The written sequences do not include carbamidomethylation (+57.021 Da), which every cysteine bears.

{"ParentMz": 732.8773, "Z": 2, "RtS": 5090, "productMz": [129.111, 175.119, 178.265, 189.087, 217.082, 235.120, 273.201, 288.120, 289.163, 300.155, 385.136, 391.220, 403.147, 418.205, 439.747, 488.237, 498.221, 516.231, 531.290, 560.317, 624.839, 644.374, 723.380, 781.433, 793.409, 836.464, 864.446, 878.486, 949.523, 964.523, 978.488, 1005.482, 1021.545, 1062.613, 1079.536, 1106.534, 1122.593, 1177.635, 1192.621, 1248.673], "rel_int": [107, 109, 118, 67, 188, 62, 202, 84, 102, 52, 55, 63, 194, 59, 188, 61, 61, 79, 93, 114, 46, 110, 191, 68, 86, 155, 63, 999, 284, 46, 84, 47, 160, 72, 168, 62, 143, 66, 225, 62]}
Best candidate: SEADLAPHLIENR
Certainty: 99%
Calculated mass: 1463.7369 Da
Matched intensity: 62%
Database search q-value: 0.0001
Protein's organism: Rhizobium etli
Measured neutral mass: 1463.740 Da
Peak labels: 175.119 [y1], 289.163 [y2], 418.205 [y3], 531.290 [y4], 644.374 [y5], 781.433 [y6], 391.220 [y6++], 878.486 [y7], 439.747 [y7++], 949.523 [y8], 1062.613 [y9], 1177.635 [y10], 1248.673 [y11], 624.839 [y11++], 217.082 [b2], 288.120 [b3], 403.147 [b4], 516.231 [b5], 385.136 [b4-H2O], 498.221 [b5-H2O], 189.087 [a2], 488.237 [a5], 235.120 [PH internal], 300.155 [ADL internal]

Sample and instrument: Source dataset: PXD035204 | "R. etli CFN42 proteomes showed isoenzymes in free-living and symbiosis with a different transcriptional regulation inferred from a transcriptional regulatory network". Sample source (organism): Rhizobium etli CFN 42. The protein sample was treated with trypsin for digestion. The measurements used LTQ as the mass spectrometer and HCD for fragmentation.